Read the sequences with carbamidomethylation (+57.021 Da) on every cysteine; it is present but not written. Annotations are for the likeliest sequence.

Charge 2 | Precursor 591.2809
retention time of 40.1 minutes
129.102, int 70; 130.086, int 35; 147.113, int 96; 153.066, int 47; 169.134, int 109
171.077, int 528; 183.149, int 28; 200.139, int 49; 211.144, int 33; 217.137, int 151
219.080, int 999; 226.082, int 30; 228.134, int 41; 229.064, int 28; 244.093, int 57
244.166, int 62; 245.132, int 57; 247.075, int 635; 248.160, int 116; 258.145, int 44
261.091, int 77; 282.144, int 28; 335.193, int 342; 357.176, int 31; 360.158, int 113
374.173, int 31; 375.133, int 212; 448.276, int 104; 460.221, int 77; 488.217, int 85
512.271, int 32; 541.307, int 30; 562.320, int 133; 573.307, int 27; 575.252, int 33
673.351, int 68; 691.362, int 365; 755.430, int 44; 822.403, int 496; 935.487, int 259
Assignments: a2 = 219.08, b2 = 247.08, y7 = 822.40, y6 = 691.36, y3 = 335.19, y8 = 935.49, int MEN = 375.13, int ML-28 = 217.14, y5 = 562.32, y2 = 248.16, b3 = 360.16, y4 = 448.28, y1 = 147.11, int LMEN = 488.22, int ME = 261.09, y1-18 = 129.10, y6-18 = 673.35, int EN = 244.09, int ML = 245.13, int NI-28 = 200.14, int NI = 228.13, y1-17 = 130.09, int ENI = 357.18, int LME = 374.17, int EN-18 = 226.08, b2-18 = 229.06
First choice: DMLMENISTK [99%]
Modifications: none
Precursor mass error: +0.4 ppm
Share of listed intensity explained: 81%
Bonds covered: 8 of 9
Source protein: Tyrosine-protein phosphatase non-receptor type 6 (PTPN6, P29350)
Residues: 467-476
Protein's organism: Homo sapiens

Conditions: In terms of species, the sample is from Homo sapiens. The sample: clinical group: histologically normal; time: adult; material: monocytes; extract: basic reversed-phase peptide fractionation; method: basic reversed-phase fractionation, LTQ Orbitrap Elite; fraction: 18. Fragmentation used: HCD.